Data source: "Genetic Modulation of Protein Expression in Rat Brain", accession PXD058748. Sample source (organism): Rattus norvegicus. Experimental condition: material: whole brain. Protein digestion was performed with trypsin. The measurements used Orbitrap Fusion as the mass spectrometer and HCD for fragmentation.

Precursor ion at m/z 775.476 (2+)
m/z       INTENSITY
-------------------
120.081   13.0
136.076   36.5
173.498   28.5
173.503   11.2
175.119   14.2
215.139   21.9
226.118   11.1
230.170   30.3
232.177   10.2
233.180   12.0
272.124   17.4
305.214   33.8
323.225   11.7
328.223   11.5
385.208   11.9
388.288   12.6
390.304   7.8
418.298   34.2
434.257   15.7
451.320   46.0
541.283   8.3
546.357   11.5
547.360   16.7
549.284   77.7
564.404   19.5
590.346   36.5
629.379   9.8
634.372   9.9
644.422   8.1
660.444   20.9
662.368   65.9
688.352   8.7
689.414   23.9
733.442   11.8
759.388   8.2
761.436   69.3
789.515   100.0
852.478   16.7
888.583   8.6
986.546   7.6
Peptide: [+304.2071]-EDIVPQLK[+304.2071], probability 99%
Modified residues: a TMTpro tag on the N-terminus and a TMTpro tag on K8
Chemical formula: C58[13C]14H122N12[15N]4O20
Cleavages seen: 6 of 7
Protein match: Myoferlin (Myof, A0ABK0LPZ8)
Position in protein: 1409-1416
Organism: Rattus norvegicus
Measured neutral mass: 1548.937 Da
Explained peaks:
PQ internal: 226.118
whole tag: 305.214
b1+: 434.257
y1+: 451.320
b2+: 549.284
y2+: 564.404
a3+: 634.372
b3+: 662.368
a4+: 733.442
b4+: 761.436
y4+: 789.515
y5+: 888.583
b6+: 986.546